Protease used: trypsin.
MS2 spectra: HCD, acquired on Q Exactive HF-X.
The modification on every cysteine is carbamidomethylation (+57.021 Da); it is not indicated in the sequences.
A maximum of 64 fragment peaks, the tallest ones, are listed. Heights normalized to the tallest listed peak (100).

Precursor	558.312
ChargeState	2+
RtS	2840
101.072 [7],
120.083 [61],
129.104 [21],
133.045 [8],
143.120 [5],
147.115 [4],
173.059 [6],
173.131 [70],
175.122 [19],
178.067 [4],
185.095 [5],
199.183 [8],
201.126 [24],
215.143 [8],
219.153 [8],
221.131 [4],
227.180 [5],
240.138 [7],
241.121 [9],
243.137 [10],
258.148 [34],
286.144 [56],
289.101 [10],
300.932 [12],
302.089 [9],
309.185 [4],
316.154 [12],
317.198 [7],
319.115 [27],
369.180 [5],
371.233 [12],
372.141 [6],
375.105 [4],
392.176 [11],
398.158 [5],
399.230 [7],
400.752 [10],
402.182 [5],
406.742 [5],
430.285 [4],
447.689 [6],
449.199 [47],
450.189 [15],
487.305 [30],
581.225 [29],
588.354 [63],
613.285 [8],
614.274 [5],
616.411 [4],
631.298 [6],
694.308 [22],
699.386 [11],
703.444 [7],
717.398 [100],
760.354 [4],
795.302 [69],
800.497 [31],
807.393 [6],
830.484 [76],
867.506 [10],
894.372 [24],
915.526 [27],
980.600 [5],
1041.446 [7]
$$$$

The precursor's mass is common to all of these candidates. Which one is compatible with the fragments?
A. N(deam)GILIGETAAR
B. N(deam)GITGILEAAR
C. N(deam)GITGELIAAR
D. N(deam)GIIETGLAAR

Selected: D, N(deam)GIIETGLAAR. Looking at matched b and y ions, we get 7 for A, 5 for B, 6 for C and 10 for D.

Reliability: very strong, 98%
Fragment ions: y1 = 175.122, y3 = 317.198, y4 = 430.285, y5 = 487.305, y6 = 588.354, y7 = 717.398, y8 = 830.484, b2 = 173.059, b3 = 286.144, b4 = 399.230, y7-H2O = 699.386, y8-H2O^2 = 406.742, a3 = 258.148, a4 = 371.233